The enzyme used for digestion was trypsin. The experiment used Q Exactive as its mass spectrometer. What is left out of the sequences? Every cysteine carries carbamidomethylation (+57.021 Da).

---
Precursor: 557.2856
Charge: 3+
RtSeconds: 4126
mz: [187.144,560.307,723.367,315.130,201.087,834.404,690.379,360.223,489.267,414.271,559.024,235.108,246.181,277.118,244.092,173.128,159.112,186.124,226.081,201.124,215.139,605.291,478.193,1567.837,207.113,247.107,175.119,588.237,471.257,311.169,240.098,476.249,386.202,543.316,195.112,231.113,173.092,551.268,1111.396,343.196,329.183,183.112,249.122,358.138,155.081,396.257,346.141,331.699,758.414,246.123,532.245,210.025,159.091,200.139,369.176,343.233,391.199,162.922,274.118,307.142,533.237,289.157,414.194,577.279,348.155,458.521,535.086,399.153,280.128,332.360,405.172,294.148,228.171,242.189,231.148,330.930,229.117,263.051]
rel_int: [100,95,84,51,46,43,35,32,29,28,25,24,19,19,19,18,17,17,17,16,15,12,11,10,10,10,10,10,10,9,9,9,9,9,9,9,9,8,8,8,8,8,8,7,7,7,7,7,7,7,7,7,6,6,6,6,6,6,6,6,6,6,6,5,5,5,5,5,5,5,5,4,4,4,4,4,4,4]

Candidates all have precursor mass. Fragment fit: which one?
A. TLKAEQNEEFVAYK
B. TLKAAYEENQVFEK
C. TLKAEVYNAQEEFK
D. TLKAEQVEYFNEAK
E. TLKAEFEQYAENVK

Answer: E

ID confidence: 0.99
Annotated peaks: int AE-CO at 173.092, a2 at 187.144, int KA at 200.139, int AE at 201.087, int YA-CO at 207.113, b2 at 215.139, int EN-H2O at 226.081, y2-H2O at 228.171, int YA at 235.108, int EN at 244.092, y2 at 246.181, int EF-CO at 249.122, int EF at 277.118, int KAE-H2O at 311.169, int AEN at 315.130, int KAE at 329.183, y3-NH3 at 343.196, b3 at 343.233, int AEF at 348.155, y3 at 360.223, b4-H2O at 396.257, b4 at 414.271, y4-H2O at 471.257, int KAEF at 476.249, int YAEN at 478.193, y4 at 489.267, b5 at 543.316, y5 at 560.307, b6 at 690.379, y6 at 723.367, y7-NH3 at 834.404